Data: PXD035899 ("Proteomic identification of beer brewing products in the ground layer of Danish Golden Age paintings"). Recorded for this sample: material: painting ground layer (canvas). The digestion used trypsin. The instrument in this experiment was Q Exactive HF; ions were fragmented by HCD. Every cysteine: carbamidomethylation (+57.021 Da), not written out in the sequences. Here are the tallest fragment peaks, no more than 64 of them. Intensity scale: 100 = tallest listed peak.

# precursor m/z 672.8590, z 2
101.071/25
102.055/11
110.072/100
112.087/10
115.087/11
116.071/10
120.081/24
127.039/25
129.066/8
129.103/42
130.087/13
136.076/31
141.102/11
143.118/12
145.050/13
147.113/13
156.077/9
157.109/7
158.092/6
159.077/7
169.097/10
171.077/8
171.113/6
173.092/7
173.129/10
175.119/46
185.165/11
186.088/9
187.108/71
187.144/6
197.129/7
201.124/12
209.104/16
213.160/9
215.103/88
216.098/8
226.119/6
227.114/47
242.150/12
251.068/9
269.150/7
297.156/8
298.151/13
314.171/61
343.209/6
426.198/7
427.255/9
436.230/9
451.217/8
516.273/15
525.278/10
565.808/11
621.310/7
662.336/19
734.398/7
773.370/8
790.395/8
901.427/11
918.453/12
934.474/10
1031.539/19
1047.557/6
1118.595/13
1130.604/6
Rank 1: DVVLQQHNIAHA
Certainty: 99%
Next best: none
PTMs: none
Formula: C58H93N19O18
Intensity explained: 58%
Cleavages seen: 9 of 11
Neutral mass: 1343.703 Da
Specificity: one end was not made by the enzyme
Fragment matches:
- imm. Q, 101.07
- imm. H, 110.07
- int. VL-CO, 185.17
- a2, 187.11
- y2-H2O, 209.10
- int. VL, 213.16
- b2, 215.10
- y2, 227.11
- int. LQ, 242.15
- y3, 298.15
- b3, 314.17
- b4, 427.26
- int. HNIA, 436.23
- y8-NH3(2+), 451.22
- y9(2+), 516.27
- y5, 525.28
- y10(2+), 565.81
- y6, 662.34
- y7-NH3, 773.37
- y7, 790.40
- y8-NH3, 901.43
- y8, 918.45
- b8, 934.47
- y9, 1031.54
- b9, 1047.56
- b10, 1118.60
- y10, 1130.60